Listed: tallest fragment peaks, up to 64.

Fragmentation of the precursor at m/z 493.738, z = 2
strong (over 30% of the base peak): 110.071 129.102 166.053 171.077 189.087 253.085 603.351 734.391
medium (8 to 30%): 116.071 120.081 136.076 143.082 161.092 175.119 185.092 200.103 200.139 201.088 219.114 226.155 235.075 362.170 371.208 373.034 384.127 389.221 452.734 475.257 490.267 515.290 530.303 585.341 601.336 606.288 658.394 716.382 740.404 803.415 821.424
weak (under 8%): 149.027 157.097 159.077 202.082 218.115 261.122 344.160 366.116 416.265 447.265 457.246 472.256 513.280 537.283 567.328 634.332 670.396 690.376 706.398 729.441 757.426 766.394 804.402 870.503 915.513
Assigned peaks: y1 166.053, y2 253.085, y3 384.127, b2 226.155, b3 389.221, b4 490.267, b5 603.351, b6 734.391, b7 821.424, y2-64 189.087, y2-18 235.075, y3-18 366.116, b3-18 371.208, b4-18 472.256, b5-18 585.341, b6-18 716.382, b7-18 803.415, b7-17 804.402, a6 706.398, int PY 261.122, int PYT-18 344.160, int PYT 362.170, int PYTL 475.257, Imm-Y 136.076
Peptide: KPYTLMSM[Oxidation]
Estimated confidence: 99%
Mods: oxidation on M8
Backbone bonds with an ion: 6 of 7
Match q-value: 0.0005
Residues the ladder does not order: K1-P2

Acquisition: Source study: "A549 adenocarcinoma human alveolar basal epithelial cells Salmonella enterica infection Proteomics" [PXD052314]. The study covers Escherichia coli and Homo sapiens. Sample conditions: strain: A549; material: cells. The samples were not digested with a protease. Spectra were recorded on Orbitrap Exploris 480 using HCD fragmentation.